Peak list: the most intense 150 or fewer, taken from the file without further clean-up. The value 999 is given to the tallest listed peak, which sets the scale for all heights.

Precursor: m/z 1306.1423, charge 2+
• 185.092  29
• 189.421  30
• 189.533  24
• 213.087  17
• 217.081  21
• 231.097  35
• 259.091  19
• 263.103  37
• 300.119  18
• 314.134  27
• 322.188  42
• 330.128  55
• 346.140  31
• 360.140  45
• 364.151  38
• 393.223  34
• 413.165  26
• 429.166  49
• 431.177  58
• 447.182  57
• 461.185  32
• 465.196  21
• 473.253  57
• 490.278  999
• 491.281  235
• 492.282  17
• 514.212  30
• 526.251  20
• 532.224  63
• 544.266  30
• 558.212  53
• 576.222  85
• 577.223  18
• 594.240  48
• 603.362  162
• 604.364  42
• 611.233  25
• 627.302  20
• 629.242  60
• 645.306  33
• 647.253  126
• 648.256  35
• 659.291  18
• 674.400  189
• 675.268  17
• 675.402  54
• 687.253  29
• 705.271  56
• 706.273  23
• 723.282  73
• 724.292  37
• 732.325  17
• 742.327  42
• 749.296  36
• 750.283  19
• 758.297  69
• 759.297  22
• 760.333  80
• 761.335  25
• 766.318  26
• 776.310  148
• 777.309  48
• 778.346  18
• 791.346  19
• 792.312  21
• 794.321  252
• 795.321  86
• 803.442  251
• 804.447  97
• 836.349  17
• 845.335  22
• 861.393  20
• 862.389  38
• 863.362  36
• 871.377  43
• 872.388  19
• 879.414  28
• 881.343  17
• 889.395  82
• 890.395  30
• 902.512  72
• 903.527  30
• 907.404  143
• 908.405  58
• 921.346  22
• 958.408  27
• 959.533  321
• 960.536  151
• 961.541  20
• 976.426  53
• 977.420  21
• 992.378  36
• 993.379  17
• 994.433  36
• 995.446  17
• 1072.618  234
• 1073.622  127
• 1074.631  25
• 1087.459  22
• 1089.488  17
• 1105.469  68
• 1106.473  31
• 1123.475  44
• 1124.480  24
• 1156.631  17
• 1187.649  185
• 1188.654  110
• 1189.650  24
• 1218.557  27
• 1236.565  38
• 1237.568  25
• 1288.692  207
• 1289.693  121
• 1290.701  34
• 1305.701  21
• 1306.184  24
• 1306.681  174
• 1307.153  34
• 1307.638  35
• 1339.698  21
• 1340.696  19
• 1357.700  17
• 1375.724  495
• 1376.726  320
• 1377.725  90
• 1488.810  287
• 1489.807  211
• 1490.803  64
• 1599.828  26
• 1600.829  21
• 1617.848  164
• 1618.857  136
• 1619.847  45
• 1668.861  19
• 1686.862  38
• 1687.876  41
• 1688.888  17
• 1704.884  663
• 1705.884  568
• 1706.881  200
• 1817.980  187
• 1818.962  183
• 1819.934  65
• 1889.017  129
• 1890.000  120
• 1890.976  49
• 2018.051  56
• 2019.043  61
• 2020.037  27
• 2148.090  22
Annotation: 322.188: y2 +FR, 393.223: y3 +A, 490.278: y4 +P, 603.362: y5 +L, 674.400: y6 +A, 803.442: y7 +E, 902.512: y8 +V, 959.533: y9 +G, 1072.618: y10 +L, 1187.649: y11 +D, 1288.692: y12 +T, 1375.724: y13 +S, 1488.810: y14 +L, 1617.848: y15 +E, 1704.884: y16 +S, 1817.980: y17 +I, 1889.017: y18 +A, 2018.051: y19 +E, 263.103: b2 +FD, 364.151: b3 +T, 465.196: b4 +T, 594.240: b5 +E, 723.282: b6 +E, 794.321: b7 +A, 907.404: b8 +I, 994.433: b9 +S, 1123.475: b10 +E, 1236.565: b11 +L, 473.253: y4-NH3, 1599.828: y15-H2O, 1686.862: y16-H2O, 346.140: b3-H2O, 705.271: b6-H2O, 776.310: b7-H2O, 889.395: b8-H2O, 976.426: b9-H2O, 1105.469: b10-H2O, 1218.557: b11-H2O, 879.414: a8, 213.087: int. TE-H2O, 217.081: int. DT, 231.097: int. TE, 259.091: int. EE, 330.128: int. EEA, 360.140: int. TEE, 431.177: int. TEEA, 461.185: int. TTEE, 491.281: y4 iso1, 492.282: y4 iso2, 604.364: y5 iso1, 675.402: y6 iso1, 706.273: b6-H2O iso1, 777.309: b7-H2O iso1, 795.321: b7 iso1, 804.447: y7 iso1, 890.395: b8-H2O iso1, 908.405: b8 iso1, 960.536: y9 iso1, 961.541: y9 iso2, 1073.622: y10 iso1, 1074.631: y10 iso2, 1106.473: b10-H2O iso1, 1124.480: b10 iso1, 1188.654: y11 iso1, 1189.650: y11 iso2, 1237.568: b11 iso1, 1289.693: y12 iso1, 1290.701: y12 iso2, 1376.726: y13 iso1, 1377.725: y13 iso2, 1489.807: y14 iso1, 1490.803: y14 iso2, 1600.829: y15-H2O iso1, 1618.857: y15 iso1, 1619.847: y15 iso2, 1687.876: y16-H2O iso1, 1688.888: y16-H2O iso2, 1705.884: y16 iso1, 1706.881: y16 iso2, 2019.043: y19 iso1, 2020.037: y19 iso2
Matches:
  FDTTEEAISELSTDLGVEALPAFR | secure, 99%
PTMs: none
Monoisotopic mass: 2610.2701 Da
Error: -0.0 ppm
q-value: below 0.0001
Protein: thioredoxin-dependent peroxiredoxin (PRX2, D7G6K3)
Taxon: Ectocarpus siliculosus
Order not shown by the fragments: F1-D2, F23-R24

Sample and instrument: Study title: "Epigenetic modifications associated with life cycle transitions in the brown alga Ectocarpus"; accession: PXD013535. Sample organism: Ectocarpus siliculosus. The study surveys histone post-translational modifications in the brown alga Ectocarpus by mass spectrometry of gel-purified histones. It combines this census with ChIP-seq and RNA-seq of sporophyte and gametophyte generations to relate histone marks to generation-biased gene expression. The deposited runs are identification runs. Conditions of this sample: strain: Ec32; material: histones from isolated nuclei; extract: acid-extracted histones, SDS-PAGE gel band, protease digest. For digestion, trypsin was used. The instrument was Q Exactive HF-X, and the fragmentation method was HCD.